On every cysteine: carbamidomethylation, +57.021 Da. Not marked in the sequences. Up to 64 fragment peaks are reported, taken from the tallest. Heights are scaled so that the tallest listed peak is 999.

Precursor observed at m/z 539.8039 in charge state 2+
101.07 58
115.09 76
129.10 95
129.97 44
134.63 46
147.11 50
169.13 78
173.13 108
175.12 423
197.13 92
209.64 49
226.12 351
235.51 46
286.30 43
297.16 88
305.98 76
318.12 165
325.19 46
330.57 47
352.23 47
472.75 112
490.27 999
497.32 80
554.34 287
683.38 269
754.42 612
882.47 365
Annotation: 175.12 (y1), 497.32 (y4), 554.34 (y5), 683.38 (y6), 754.42 (y7), 882.47 (y8), 490.27 (y9 2+), 197.13 (b2), 325.19 (b3), 169.13 (a2), 226.12 (PQ internal), 297.16 (PQA internal), 101.07 (Imm-Q)
Proposed sequence: VPQAEGPPKR 0.99
Modifications: none
Calculated monoisotopic mass: 1077.5931 Da
Mass error: +0.1 ppm
Protein match: Protein scribble homolog (SCRIB, Q14160)
Protein positions: 1367-1376
Protein's organism: Homo sapiens
Measured neutral mass: 1077.593 Da
Order taken from the database: P7-K9

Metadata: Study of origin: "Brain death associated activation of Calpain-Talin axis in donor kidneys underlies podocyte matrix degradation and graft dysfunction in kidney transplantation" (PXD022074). Material from Homo sapiens was analysed. Proteins were cut into peptides with trypsin. MS used: Q Exactive HF.